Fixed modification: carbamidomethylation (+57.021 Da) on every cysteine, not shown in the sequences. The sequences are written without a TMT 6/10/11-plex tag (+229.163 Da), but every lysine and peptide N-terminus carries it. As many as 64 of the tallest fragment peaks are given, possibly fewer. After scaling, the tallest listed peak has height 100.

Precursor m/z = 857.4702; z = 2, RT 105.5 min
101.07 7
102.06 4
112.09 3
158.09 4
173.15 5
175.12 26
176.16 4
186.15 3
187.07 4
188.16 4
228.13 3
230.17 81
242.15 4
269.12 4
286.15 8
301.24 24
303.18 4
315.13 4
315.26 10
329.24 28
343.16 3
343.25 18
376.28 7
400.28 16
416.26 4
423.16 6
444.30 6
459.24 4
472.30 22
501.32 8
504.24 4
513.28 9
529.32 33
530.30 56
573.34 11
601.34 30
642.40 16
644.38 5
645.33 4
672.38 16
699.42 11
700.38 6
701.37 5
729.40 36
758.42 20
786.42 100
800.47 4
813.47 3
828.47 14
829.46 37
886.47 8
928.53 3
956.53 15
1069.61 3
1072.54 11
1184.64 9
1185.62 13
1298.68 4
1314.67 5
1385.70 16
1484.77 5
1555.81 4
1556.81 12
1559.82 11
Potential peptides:
1. VAELGEQIDNLQR - 99%
Monoisotopic mass: 1712.9260 Da; Precursor error: -0.1 ppm; Share of listed intensity explained: 54%; Neutral mass: 1712.926 Da
Peak annotations:
101.07	Q immonium
102.06	E immonium
112.09	R-NH3 immonium
158.09	y1-NH3
175.12	y1
187.07	internal GE
228.13	internal NL
230.17	cleaved tag
242.15	internal QI
286.15	y2-NH3
301.24	a1
303.18	y2
315.13	internal GEQ
329.24	b1
343.16	internal IDN
400.28	b2
416.26	y3
501.32	a3
513.28	y4-NH3
529.32	b3
530.30	y4
642.40	b4
645.33	y5
699.42	b5
800.47	a6
828.47	b6
886.47	y7
928.53	a7
956.53	b7
1069.61	b8
1072.54	y9
1184.64	b9
1185.62	y10
1298.68	b10
1314.67	y11
1385.70	y12

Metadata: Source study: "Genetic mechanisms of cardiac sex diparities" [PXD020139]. The sample under study is from Mus musculus. Sample details: material: heart; mixed conditions: sexes and strains or genotypes in one TMT set; fraction: 3. For digestion, trypsin was used. Precursors were fragmented using HCD; instrument: Q Exactive HF.